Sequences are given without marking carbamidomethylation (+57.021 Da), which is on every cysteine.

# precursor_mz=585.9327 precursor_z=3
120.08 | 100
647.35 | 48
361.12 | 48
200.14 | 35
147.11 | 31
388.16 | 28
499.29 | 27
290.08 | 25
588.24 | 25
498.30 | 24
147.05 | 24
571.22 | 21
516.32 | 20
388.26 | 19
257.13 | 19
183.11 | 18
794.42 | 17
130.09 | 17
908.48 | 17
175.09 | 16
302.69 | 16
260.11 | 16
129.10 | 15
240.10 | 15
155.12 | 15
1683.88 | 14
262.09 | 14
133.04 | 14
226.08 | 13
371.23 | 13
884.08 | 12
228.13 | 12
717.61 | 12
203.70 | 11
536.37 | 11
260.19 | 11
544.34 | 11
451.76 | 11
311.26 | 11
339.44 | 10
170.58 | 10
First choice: NLCEAMENFMQQLK
Estimated confidence: 0.99
Modifications: only the fixed ones; Calculated mass: 1754.7790 Da; Precursor mass error: -1.6 ppm; Protein's organism: Homo sapiens; Residues whose order the peaks leave open: N1-L2, E4-A5, M6-E7
Assigned peaks: 147.11 is y1 | 260.19 is y2 | 388.26 is y3 | 516.32 is y4 | 647.35 is y5 | 794.42 is y6 | 908.48 is y7 | 228.13 is b2 | 388.16 is b3 | 588.24 is b5 | 129.10 is y1-18 | 130.09 is y1-17 | 371.23 is y3-17 | 498.30 is y4-18 | 499.29 is y4-17 | 571.22 is b5-17 | 200.14 is a2 | 257.13 is internal-QQ | 260.11 is internal-MQ | 262.09 is internal-CE-28 | 290.08 is internal-CE | 361.12 is internal-CEA | 120.08 is immonium F | 133.04 is immonium C(cam)

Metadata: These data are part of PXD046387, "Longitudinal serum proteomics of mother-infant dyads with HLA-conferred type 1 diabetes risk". Derived from Homo sapiens. Recorded for this sample: material: serum; clinical group: HLA-conferred type 1 diabetes risk; time: time of delivery. Enzyme: trypsin. Spectra from Q Exactive HF, fragmentation method HCD.